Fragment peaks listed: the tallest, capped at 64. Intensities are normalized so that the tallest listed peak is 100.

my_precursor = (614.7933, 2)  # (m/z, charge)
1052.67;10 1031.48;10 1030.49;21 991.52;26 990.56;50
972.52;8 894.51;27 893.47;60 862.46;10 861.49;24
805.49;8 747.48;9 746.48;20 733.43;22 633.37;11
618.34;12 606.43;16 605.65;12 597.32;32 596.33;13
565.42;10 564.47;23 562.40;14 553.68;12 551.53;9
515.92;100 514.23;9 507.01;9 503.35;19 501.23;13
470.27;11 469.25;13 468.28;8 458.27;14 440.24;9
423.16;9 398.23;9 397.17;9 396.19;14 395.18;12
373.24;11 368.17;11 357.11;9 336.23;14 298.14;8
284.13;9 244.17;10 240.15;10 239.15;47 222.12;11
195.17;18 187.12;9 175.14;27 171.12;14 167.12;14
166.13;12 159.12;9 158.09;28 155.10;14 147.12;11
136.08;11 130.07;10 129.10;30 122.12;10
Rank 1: THEDLYSHAR
Reliability: 0.98
Chemical formula: C52H77N17O18; From protein: Protein-serine/threonine kinase (Tb11.02.2390, Q385U0); Neutral mass: 1227.572 Da
Annotated peaks:
1052.67;10[?] 1031.48;10[?] 1030.49;21[?] 991.52;26[y8+ isotope] 990.56;50[y8+]
972.52;8[y8-H2O+] 894.51;27[?] 893.47;60[?] 862.46;10[y7+ isotope] 861.49;24[y7+]
805.49;8[?] 747.48;9[y6+ isotope] 746.48;20[y6+] 733.43;22[?] 633.37;11[y5+]
618.34;12[?] 606.43;16[?] 605.65;12[?] 597.32;32[?] 596.33;13[b5+]
565.42;10[?] 564.47;23[y9++] 562.40;14[?] 553.68;12[?] 551.53;9[?]
515.92;100[?] 514.23;9[?] 507.01;9[?] 503.35;19[?] 501.23;13[?]
470.27;11[y4+] 469.25;13[?] 468.28;8[?] 458.27;14[?] 440.24;9[?]
423.16;9[?] 398.23;9[?] 397.17;9[?] 396.19;14[?] 395.18;12[?]
373.24;11[?] 368.17;11[b3+] 357.11;9[?] 336.23;14[?] 298.14;8[?]
284.13;9[?] 244.17;10[?] 240.15;10[?] 239.15;47[b2+] 222.12;11[?]
195.17;18[?] 187.12;9[?] 175.14;27[y1+] 171.12;14[?] 167.12;14[?]
166.13;12[?] 159.12;9[?] 158.09;28[?] 155.10;14[?] 147.12;11[?]
136.08;11[imm(Y)] 130.07;10[?] 129.10;30[?] 122.12;10[?]

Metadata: Species of origin: Trypanosoma brucei. The study asks how the organizer protein RESC14 shapes protein interactions within the RNA editing substrate binding complex in Trypanosoma brucei mitochondria. RESC6 and RESC8 were TurboID-tagged in a RESC14 RNAi background, biotinylated mitochondrial proteins were pulled down with streptavidin, and the parental 29-13 cells served as the negative control. Recorded for this sample: strain: procyclic form 29-13; material: mitochondrial extract; extract: streptavidin pulldown of biotinylated proteins; genotype: RESC8-TurboID, RESC14 RNAi. Enzyme used for proteolysis: trypsin. Note that the data were acquired on Orbitrap Fusion Lumos with HCD fragmentation. Fragment m/z values are accurate only to about 0.5.